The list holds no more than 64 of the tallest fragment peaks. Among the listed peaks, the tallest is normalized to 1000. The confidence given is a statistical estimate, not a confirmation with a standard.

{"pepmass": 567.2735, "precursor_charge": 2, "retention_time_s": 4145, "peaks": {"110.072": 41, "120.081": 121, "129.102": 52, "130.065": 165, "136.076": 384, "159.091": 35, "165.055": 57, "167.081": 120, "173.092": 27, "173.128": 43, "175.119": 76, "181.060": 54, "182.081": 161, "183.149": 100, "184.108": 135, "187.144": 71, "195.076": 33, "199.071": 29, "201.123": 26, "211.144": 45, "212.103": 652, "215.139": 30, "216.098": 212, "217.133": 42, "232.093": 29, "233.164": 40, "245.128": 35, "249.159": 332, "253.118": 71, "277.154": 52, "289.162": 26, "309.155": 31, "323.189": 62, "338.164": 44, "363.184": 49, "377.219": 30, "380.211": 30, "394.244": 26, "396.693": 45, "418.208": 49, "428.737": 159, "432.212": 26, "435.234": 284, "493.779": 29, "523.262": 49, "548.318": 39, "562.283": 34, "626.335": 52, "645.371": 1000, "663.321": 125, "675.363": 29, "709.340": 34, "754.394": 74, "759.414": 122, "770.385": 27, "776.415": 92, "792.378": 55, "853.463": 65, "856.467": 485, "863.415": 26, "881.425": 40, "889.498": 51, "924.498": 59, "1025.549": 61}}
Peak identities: imm H at 110.072 | imm Y at 136.076 | imm W at 159.091 | y1 at 182.081 | y2 at 253.118 | b7-H2O++ at 396.693 | b8-H2O++ at 432.212 | b5 at 523.262 | b6 at 709.340 | b7-H2O at 792.378 | b8-H2O at 863.415 | b8 at 881.425
Putative IDs:
  HGLTNWTAAY: fair, 75%
  none of these: speculative, 25%

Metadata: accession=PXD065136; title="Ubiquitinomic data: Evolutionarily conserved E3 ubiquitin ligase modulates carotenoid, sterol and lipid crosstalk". Organism of origin: Phaffia rhodozyma. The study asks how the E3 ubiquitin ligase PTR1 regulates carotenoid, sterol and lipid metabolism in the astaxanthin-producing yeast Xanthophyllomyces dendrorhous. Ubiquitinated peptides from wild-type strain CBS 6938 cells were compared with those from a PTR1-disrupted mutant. Sample details: strain: CBS 6938; genotype: wild type; material: cells; time: 12 h culture; extract: K-ε-GG ubiquitin remnant peptide enrichment. Proteins were digested with trypsin. Precursors were fragmented using HCD; instrument: Q Exactive HF-X.